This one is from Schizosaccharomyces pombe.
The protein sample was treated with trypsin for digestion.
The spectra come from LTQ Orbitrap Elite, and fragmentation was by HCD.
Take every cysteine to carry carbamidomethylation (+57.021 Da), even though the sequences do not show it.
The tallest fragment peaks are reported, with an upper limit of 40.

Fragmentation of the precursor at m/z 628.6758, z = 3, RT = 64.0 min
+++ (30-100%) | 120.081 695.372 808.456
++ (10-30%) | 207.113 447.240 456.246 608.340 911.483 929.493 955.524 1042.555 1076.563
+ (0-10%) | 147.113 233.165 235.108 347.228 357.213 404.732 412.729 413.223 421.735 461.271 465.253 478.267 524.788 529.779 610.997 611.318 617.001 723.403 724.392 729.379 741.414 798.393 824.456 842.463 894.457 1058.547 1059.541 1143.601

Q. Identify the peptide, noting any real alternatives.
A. QKLEEITSFLSFNSLK (very high)

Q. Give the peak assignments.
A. 695.372 y6, 808.456 y7, 120.081 b2-H2O++, 1042.555 y9, 955.524 y8, 608.340 y5, 1076.563 b9, 456.246 b8-H2O++, 911.483 b8-H2O, 929.493 b8, 207.113 SF-CO internal, 741.414 b6, 1143.601 y10, 461.271 y4, 724.392 b6-NH3, 235.108 SF internal, 1059.541 b9-NH3, 842.463 b7, 723.403 b6-H2O, 1058.547 b9-H2O, 404.732 y7++, 421.735 b7++, 413.223 b7-NH3++, 412.729 b7-H2O++, 529.779 b9-H2O++, 465.253 b8++, 478.267 y8++, 147.113 y1, 824.456 b7-H2O, 347.228 y3

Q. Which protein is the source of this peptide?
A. Pre-mRNA-splicing factor cwf11 (cwf11, O94508), residues 333 to 348.

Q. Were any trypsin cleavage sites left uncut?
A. The chain stayed uncut after K2, which makes 1.

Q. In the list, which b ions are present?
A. b6, b7, b8 and b9.